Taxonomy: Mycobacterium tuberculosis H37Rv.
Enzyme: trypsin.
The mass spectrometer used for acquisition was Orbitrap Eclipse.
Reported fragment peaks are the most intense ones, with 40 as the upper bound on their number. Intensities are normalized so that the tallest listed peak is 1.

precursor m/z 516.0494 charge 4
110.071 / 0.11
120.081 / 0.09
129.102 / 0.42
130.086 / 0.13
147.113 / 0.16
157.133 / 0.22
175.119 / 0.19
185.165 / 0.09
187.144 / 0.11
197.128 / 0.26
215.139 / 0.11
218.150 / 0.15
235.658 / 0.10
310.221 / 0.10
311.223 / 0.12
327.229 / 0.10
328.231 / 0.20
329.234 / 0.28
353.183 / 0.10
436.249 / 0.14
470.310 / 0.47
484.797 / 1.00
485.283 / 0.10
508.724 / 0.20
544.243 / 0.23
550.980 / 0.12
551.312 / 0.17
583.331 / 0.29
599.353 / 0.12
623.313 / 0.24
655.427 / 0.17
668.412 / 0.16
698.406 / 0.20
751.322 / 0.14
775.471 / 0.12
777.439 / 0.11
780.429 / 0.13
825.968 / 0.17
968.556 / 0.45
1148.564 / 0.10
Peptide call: LTVPPSAPTTKPTDGKPVVR (secure)
Modified residues: none | Molecular formula: C92H157N25O28 | Monoisotopic mass: 2060.1630 Da | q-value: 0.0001 | Source protein: Uncharacterized protein Rv2083 (Rv2083, P9WLK3) | Species: Mycobacterium tuberculosis | Residues the ladder does not order: L1-T2, S6-A7, P8-T9, T10-K11, P12-D14, G15-K16, P17-V19
Marked peaks:
ion	m/z
y1	175.119
a2	187.144
b2-H2O	197.128
b2	215.139
y4^2	235.658
internal PPSA	353.183
y4	470.310
y16^3	550.980
y16^3 13C	551.312
y17^3	583.331
y11^2	599.353
y6	655.427
y13^2	698.406
y15^2	777.439
y16^2	825.968
y9	968.556